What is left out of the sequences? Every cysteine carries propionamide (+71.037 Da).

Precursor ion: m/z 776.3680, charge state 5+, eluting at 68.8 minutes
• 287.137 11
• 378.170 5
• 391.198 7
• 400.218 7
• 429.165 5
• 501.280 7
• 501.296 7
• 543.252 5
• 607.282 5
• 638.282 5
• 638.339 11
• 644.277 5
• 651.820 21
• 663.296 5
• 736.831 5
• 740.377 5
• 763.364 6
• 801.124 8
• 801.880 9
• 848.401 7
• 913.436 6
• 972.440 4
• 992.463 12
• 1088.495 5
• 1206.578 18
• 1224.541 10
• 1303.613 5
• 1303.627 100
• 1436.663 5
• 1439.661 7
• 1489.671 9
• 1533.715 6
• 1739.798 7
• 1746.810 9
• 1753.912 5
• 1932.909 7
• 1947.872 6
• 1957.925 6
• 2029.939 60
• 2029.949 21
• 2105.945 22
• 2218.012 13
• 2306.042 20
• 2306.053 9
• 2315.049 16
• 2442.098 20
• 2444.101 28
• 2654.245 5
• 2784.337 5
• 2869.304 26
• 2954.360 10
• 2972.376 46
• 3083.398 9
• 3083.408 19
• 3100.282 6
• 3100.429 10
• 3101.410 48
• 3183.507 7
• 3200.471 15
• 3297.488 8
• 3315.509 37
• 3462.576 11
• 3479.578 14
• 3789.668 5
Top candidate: TANLYDVETSELVHSLTGHDQELTHCCTHPTQR - 99%
Mods: only the fixed ones
Chemical formula: C162H253N49O58S2
Theoretical neutral mass: 3876.7795 Da
Explained intensity: 38%
Bonds covered: 16 of 32
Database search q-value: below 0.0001
Protein match: WD repeat-containing protein 37 (WDR37, Q9Y2I8)
Precursor neutral mass: 3876.804 Da
Residues whose order the peaks leave open: T1-N3, T9-S10, E11-H14, S15-L16, T17-G18, H19-D20, Q21-L23, H25-C26, C27-T28, P30-R33
Peak assignments:
• 287.137 11 <b3>
• 378.170 5 <int YDV>
• 391.198 7 <int NLY>
• 400.218 7 <b4>
• 429.165 5 <n/a>
• 501.280 7 <y4>
• 501.296 7 <n/a>
• 543.252 5 <n/a>
• 607.282 5 <n/a>
• 638.282 5 <n/a>
• 638.339 11 <y5>
• 644.277 5 <n/a>
• 651.820 21 <n/a>
• 663.296 5 <y10^2>
• 736.831 5 <n/a>
• 740.377 5 <n/a>
• 763.364 6 <n/a>
• 801.124 8 <n/a>
• 801.880 9 <n/a>
• 848.401 7 <y13^2>
• 913.436 6 <y7>
• 972.440 4 <n/a>
• 992.463 12 <n/a>
• 1088.495 5 <n/a>
• 1206.578 18 <n/a>
• 1224.541 10 <y9>
• 1303.613 5 <n/a>
• 1303.627 100 <n/a>
• 1436.663 5 <n/a>
• 1439.661 7 <n/a>
• 1489.671 9 <n/a>
• 1533.715 6 <n/a>
• 1739.798 7 <y29^2>
• 1746.810 9 <n/a>
• 1753.912 5 <n/a>
• 1932.909 7 <n/a>
• 1947.872 6 <y15>
• 1957.925 6 <n/a>
• 2029.939 60 <n/a>
• 2029.949 21 <n/a>
• 2105.945 22 <y17>
• 2218.012 13 <n/a>
• 2306.042 20 <y19>
• 2306.053 9 <n/a>
• 2315.049 16 <n/a>
• 2442.098 20 <n/a>
• 2444.101 28 <n/a>
• 2654.245 5 <b24>
• 2784.337 5 <y23>
• 2869.304 26 <n/a>
• 2954.360 10 <y25-H2O>
• 2972.376 46 <y25>
• 3083.398 9 <n/a>
• 3083.408 19 <y26-H2O>
• 3100.282 6 <n/a>
• 3100.429 10 <n/a>
• 3101.410 48 <y26>
• 3183.507 7 <y27-NH3>
• 3200.471 15 <y27>
• 3297.488 8 <y28-H2O>
• 3315.509 37 <y28>
• 3462.576 11 <n/a>
• 3479.578 14 <n/a>
• 3789.668 5 <n/a>

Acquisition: Organism(s): Homo sapiens. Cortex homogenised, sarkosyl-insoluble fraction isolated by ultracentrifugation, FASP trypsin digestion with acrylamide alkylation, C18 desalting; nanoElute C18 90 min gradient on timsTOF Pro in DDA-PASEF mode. The sample: material: cerebral cortex; clinical group: chronic traumatic encephalopathy; extract: sarkosyl-insoluble fraction. Proteins were digested with trypsin. Measurements were performed with timsTOF Pro as the instrument.